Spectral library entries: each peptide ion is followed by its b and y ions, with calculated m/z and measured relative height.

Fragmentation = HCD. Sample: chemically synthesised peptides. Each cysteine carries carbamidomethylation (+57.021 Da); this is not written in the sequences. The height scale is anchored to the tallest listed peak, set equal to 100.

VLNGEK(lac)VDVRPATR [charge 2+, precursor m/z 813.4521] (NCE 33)
175.119 Th / 41 "y1"
213.160 Th / 16 "b2"
327.203 Th / 6 "b3"
407.730 Th / 7 "y7++"
444.257 Th / 45 "y4"
513.267 Th / 12 "b5"
557.322 Th / 30 "y9++"
650.354 Th / 8 "y11++"
699.426 Th / 100 "y6"
707.376 Th / 23 "y12++"
713.383 Th / 12 "b6"
763.918 Th / 8 "y13++"
814.453 Th / 9 "y7"
927.478 Th / 36 "b8"
1182.648 Th / 23 "b10"
1413.745 Th / 7 "y12"
1451.785 Th / 13 "b13"

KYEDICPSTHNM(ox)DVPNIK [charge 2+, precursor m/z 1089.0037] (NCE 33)
147.113 Th / 4 "y1"
260.197 Th / 10 "y2"
292.166 Th / 5 "b2"
374.240 Th / 9 "y3"
421.208 Th / 10 "b3"
471.293 Th / 100 "y4"
536.235 Th / 21 "b4"
570.361 Th / 24 "y5"
649.319 Th / 13 "b5"
684.832 Th / 2 "y12++"
685.388 Th / 3 "y6"
832.423 Th / 2 "y7"
946.466 Th / 5 "y8"
993.435 Th / 1 "b8"
1083.525 Th / 4 "y9"
1184.573 Th / 2 "y10"
1271.605 Th / 2 "y11"
1368.658 Th / 17 "y12"

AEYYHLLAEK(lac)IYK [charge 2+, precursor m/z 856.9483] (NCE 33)
147.113 Th / 100 "y1"
201.087 Th / 40 "b2"
310.176 Th / 60 "y2"
364.150 Th / 23 "b3"
389.182 Th / 11 "b6++"
423.260 Th / 15 "y3"
593.845 Th / 13 "y9++"
623.376 Th / 8 "y4"
664.273 Th / 18 "b5"
752.419 Th / 13 "y5"
777.357 Th / 27 "b6"
823.456 Th / 18 "y6"
890.441 Th / 20 "b7"
936.540 Th / 35 "y7"
961.478 Th / 13 "b8"
1049.624 Th / 27 "y8"
1090.520 Th / 23 "b9"
1186.683 Th / 14 "y9"
1290.636 Th / 10 "b10"

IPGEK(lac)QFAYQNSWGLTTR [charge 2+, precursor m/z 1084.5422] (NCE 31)
175.119 Th / 34 "y1"
211.144 Th / 3 "b2"
276.167 Th / 16 "y2"
377.214 Th / 10 "y3"
397.208 Th / 12 "b4"
490.298 Th / 2 "y4"
547.320 Th / 23 "y5"
597.324 Th / 20 "b5"
613.302 Th / 8 "y10++"
725.383 Th / 11 "b6"
733.399 Th / 6 "y6"
811.386 Th / 1 "b13++"
820.431 Th / 10 "y7"
872.451 Th / 15 "b7"
934.474 Th / 29 "y8"
943.488 Th / 14 "b8"
1028.000 Th / 100 "y17++"
1062.533 Th / 21 "y9"
1106.552 Th / 9 "b9"
1225.596 Th / 54 "y10"
1234.610 Th / 8 "b10"
1296.633 Th / 33 "y11"
1435.685 Th / 1 "b12"
1443.702 Th / 51 "y12"
1571.760 Th / 3 "y13"
1678.786 Th / 4 "b14"
1771.876 Th / 1 "y14"
1791.870 Th / 1 "b15"
1957.940 Th / 1 "y16"

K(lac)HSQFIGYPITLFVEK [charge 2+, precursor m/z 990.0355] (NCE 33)
147.113 Th / 20 "y1"
276.155 Th / 12 "y2"
338.182 Th / 100 "b2"
375.224 Th / 11 "y3"
425.214 Th / 20 "b3"
522.292 Th / 21 "y4"
553.273 Th / 12 "b4"
635.376 Th / 11 "y5"
736.424 Th / 11 "y6"
946.561 Th / 15 "y8"
1033.510 Th / 19 "b8"